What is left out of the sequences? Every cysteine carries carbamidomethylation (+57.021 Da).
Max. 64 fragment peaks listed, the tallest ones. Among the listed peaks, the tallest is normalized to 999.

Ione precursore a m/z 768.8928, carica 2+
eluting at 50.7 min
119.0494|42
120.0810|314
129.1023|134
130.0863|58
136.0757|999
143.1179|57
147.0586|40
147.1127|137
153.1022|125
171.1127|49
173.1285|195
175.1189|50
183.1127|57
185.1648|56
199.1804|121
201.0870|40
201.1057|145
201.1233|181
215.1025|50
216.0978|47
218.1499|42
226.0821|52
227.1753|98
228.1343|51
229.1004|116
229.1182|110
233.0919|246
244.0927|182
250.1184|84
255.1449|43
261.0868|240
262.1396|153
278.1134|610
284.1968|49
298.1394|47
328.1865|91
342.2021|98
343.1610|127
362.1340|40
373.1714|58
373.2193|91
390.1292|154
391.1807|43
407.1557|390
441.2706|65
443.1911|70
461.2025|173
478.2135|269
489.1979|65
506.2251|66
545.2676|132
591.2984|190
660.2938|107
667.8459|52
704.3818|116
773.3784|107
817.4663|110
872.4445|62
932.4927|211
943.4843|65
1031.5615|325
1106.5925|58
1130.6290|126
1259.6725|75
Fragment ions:
* 129.10 = y1-H2O
* 130.09 = y1-NH3
* 136.08 = immonium Y
* 147.11 = y1
* 173.13 = int LS-CO
* 183.11 = int LS-H2O
* 199.18 = int LL-CO
* 201.12 = int LS
* 215.10 = int VD
* 216.10 = int NE-CO
* 226.08 = int NE-H2O
* 227.18 = int LL
* 229.12 = int EV
* 244.09 = int NE
* 250.12 = a2
* 261.09 = b2-NH3
* 262.14 = y2
* 278.11 = b2
* 328.19 = int EVV
* 342.20 = int DLL
* 343.16 = int NEV
* 373.17 = y3-H2O
* 390.13 = b3-NH3
* 391.18 = y3
* 407.16 = b3
* 441.27 = int VDLL
* 478.21 = y4
* 489.20 = b4-NH3
* 506.23 = b4
* 591.30 = y5
* 704.38 = y6
* 817.47 = y7
* 932.49 = y8
* 1031.56 = y9
* 1130.63 = y10
* 1259.67 = y11
Best candidate: YNEVVDLLLSEDK
Conf.: very strong, 99%
Chemical formula: C68H109N15O25; Mass error: -0.6 ppm; From protein: Glutamate--tRNA ligase (gltX, B6EJQ3); Protein positions: 82-94; Taxon: Aliivibrio salmonicida

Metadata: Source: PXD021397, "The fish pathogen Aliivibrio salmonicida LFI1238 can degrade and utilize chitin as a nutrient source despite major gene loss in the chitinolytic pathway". The biological material was derived from Aliivibrio salmonicida LFI1238. Sample conditions: strain: LFI1238; medium: minimal medium with 1% beta-chitin as sole carbon source; time: mid-exponential phase. Proteins were proteolysed with trypsin. These are HCD spectra acquired on Q Exactive.